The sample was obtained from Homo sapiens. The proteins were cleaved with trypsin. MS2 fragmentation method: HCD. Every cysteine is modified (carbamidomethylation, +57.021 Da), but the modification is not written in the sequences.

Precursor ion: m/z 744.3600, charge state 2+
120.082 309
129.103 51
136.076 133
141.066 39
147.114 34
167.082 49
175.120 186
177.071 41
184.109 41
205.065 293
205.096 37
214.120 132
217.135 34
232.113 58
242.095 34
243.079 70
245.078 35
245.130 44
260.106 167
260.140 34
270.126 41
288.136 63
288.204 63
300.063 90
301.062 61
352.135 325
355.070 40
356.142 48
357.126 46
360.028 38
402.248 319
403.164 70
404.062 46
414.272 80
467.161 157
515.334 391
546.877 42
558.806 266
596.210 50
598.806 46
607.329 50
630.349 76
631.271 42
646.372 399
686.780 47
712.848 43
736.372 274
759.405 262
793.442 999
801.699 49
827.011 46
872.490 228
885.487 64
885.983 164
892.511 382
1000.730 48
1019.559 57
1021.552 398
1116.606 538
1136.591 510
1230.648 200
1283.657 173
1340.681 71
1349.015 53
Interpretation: M[Oxidation]GFDEVFMINLR
Probability: 0.99
Modified residues: oxidation on M1
Theoretical neutral mass: 1486.6949 Da
Explained intensity: 58%
Source protein: Procollagen galactosyltransferase 1 (COLGALT1, Q8NBJ5)
Residues: 338-349
Precursor neutral mass: 1486.705 Da
Residues the ladder does not order: none
Peak annotations: 793.442 -> y6, 1136.591 -> y9, 646.372 -> y5, 1021.552 -> y8, 515.334 -> y4, 892.511 -> y7, 352.135 -> b3, 402.248 -> y3, 120.082 -> imm F, 205.065 -> b2, 175.120 -> y1, 1283.657 -> y10, 467.161 -> b4, 1340.681 -> y11, 403.164 -> b4-CH4SO, 288.136 -> b3-CH4SO, 288.204 -> y2, 596.210 -> b5, 631.271 -> b6-CH4SO, 177.071 -> a2, 141.066 -> b2-CH4SO, 205.096 -> int. GF, 245.078 -> int. DE